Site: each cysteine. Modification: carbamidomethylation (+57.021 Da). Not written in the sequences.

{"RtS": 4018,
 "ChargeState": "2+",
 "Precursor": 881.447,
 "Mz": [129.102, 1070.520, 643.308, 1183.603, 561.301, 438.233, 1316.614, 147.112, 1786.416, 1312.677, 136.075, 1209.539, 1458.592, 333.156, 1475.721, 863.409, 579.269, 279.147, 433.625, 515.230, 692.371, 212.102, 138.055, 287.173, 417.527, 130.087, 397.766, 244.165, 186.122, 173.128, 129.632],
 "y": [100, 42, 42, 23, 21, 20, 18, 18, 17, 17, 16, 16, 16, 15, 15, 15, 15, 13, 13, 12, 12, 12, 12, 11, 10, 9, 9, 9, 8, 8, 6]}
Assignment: TGKYELTTSELTYGAK [90%]
Modifications: none
Formula: C78H124N18O28
Theoretical neutral mass: 1760.8832 Da
Explained intensity: 52%
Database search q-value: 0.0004
Precursor neutral mass: 1760.879 Da
Order not fixed by the main ion series: T1-K3, T7-T12, Y13-A15
Fragment assignments:
- 129.102: y1-18
- 130.087: y1-17
- 136.075: imm. Y
- 147.112: y1
- 287.173: b3
- 438.233: y4
- 579.269: b5
- 692.371: b6
- 1070.520: y10
- 1183.603: y11
- 1312.677: y12
- 1475.721: y13

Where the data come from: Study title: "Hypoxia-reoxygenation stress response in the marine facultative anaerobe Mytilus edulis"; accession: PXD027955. Species: Mytilus edulis. Recorded for this sample: material: digestive gland mitochondria; extract: phosphoprotein enrichment; treatment: hypoxia-reoxygenation (10 min anoxia, 15 min reoxygenation). The proteins underwent trypsin digestion. Instrument: Q Exactive.